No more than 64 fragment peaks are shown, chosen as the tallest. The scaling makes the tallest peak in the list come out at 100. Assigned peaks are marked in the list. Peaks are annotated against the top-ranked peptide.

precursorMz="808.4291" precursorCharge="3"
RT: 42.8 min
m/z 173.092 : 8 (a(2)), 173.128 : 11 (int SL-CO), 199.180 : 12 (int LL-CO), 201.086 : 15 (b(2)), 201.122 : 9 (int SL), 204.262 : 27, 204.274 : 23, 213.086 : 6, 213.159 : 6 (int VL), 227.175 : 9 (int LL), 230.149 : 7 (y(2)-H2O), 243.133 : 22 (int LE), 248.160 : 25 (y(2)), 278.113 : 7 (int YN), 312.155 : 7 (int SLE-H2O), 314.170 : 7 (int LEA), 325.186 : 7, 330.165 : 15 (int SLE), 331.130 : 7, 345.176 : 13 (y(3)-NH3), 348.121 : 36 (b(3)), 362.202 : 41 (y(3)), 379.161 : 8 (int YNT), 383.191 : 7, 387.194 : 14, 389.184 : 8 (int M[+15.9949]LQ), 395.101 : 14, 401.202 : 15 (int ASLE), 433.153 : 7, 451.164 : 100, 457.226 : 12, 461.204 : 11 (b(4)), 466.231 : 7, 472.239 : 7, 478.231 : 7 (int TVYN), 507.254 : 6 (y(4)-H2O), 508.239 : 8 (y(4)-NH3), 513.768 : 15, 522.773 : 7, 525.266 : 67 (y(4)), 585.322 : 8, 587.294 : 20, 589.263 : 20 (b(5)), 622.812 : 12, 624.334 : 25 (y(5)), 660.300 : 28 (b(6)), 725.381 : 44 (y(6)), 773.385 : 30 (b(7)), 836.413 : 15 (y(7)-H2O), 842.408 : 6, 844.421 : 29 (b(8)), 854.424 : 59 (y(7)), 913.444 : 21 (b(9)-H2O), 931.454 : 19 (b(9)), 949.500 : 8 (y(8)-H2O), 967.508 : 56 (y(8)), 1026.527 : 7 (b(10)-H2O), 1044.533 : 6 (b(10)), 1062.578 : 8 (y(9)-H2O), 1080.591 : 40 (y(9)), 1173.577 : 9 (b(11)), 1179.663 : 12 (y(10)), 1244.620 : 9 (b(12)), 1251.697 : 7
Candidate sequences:
* AEM[+15.9949]LQALASLEAVLLQ[+0.9840]TVYNTK (confidence 99%)
Modified residues: oxidation on M3 and deamidation on Q16
Molecular formula: C107H179N25O36S
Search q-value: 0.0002
Taxon: Mus musculus
Measured neutral mass: 2422.265 Da
Stretches of unproven order: A1-E2, T21-K22

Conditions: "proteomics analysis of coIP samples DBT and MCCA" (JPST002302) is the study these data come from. Sample from Mus musculus. Digested with trypsin. Instrument: Q Exactive (fragmentation by HCD).